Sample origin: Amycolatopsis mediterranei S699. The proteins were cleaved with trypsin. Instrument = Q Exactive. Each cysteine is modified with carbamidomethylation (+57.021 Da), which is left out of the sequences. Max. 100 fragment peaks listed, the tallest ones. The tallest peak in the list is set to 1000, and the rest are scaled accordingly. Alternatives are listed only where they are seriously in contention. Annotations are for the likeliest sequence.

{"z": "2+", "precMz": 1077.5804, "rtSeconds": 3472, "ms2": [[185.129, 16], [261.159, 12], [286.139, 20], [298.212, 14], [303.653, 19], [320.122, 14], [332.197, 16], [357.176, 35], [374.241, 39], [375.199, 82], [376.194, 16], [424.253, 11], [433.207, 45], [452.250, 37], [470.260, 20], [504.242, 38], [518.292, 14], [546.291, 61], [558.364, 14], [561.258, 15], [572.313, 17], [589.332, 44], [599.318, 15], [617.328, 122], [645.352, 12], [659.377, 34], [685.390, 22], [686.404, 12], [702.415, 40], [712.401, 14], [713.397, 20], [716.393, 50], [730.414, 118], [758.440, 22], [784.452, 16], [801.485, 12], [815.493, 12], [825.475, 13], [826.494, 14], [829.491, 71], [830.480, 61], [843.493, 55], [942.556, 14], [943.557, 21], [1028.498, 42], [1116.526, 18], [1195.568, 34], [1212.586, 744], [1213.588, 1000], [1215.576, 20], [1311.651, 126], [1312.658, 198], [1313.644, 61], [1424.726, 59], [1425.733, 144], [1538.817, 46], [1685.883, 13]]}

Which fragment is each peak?
ion	m/z
y12 M+1	1213.588
y12	1212.586
y13 M+1	1312.658
y13	1311.651
b6	617.328
b7	730.414
y3	375.199
y14	1424.726
b8	843.493
internal LGDF	433.207
a6	589.332
y10	1028.498
a7	702.415
internal FLL	374.241
b5-H2O	452.250
internal ALGD	357.176
y12-NH3	1195.568
b5	470.260
internal LGD	286.139
b2	185.129
y5	561.258
b6-H2O	599.318
internal GDF	320.122
b9	942.556
b7-H2O	712.401
b3	298.212
b8-H2O	825.475

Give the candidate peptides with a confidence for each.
{"LALGDFLLVPSPAGLEADAER": "near certain"}

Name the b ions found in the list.
b2, b3, b5, b6, b7, b8 and b9.

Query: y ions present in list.
y3, y5, y10, y12, y13 and y14.